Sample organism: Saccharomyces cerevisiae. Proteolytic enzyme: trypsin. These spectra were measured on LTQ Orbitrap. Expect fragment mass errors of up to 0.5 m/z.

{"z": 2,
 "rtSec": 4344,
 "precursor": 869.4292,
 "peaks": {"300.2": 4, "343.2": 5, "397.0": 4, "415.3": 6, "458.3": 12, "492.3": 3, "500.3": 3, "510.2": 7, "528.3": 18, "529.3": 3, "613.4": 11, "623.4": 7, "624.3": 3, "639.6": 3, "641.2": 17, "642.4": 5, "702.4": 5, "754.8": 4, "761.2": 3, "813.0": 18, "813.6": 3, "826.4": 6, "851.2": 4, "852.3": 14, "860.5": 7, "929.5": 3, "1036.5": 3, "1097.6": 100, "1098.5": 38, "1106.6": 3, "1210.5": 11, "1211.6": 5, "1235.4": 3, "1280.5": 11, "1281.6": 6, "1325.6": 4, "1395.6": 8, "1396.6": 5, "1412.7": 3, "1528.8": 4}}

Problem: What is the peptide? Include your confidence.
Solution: {"IPDSDIPANIEDDPVK": "99%"}

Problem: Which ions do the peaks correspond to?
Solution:
y3 343.2
y4 458.3
a5 500.3
b5-H2O 510.2
b5 528.3
b5 isotope 529.3
a6 613.4
b6-H2O 623.4
b6 641.2
b6 isotope 642.4
y6 702.4
y15++ 813.0
parent-H2O++ 860.5
y8 929.5
b10 1036.5
y10 1097.6
y10 isotope 1098.5
y11 1210.5
y11 isotope 1211.6
b12 1280.5
b12 isotope 1281.6
y12 1325.6
b13 1395.6
b13 isotope 1396.6
y13 1412.7

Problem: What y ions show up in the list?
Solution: y3, y4, y6, y8, y10, y11, y12, y13 and y15.